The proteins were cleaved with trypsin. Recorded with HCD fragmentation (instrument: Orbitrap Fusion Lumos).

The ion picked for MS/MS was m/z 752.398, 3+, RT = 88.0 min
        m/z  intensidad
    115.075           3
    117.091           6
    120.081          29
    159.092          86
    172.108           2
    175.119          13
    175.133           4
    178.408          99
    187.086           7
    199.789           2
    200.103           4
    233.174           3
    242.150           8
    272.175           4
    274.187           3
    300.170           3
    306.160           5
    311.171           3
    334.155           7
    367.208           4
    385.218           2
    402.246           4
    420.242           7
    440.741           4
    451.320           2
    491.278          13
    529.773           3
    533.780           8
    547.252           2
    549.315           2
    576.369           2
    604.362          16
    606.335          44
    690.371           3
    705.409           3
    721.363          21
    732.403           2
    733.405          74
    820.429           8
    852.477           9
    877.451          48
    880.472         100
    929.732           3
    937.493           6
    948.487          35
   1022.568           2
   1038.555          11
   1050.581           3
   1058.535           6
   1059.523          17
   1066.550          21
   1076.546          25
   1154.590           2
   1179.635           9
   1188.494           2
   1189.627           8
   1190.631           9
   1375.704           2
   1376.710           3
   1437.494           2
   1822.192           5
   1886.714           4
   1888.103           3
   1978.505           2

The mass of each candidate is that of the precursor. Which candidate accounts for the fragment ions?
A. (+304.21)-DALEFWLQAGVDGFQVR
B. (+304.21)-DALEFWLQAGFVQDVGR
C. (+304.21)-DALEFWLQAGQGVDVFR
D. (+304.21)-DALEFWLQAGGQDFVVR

A ((+304.21)-DALEFWLQAGVDGFQVR).

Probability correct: 99%
Fragment annotation:
120.081,imm(F)
159.092,imm(W)
172.108,internal QA-CO
175.119,y1
200.103,internal QA
242.150,internal LQ
272.175,internal WL-CO
274.187,y2
300.170,internal WL
306.160,internal FW-CO
334.155,internal FW
385.218,y3-NH3
402.246,y3
420.242,b1
491.278,b2
529.773,y10-H2O^2+
549.315,y4
576.369,a3
604.362,b3
606.335,y5
705.409,a4
721.363,y6
733.405,b4
820.429,y7
852.477,a5
877.451,y8
880.472,b5
948.487,y9
1038.555,a6
1058.535,y10-H2O
1059.523,y10-NH3
1066.550,b6
1076.546,y10
1179.635,b7
1189.627,y11
1190.631,y11 iso1
1375.704,y12
1376.710,y12 iso1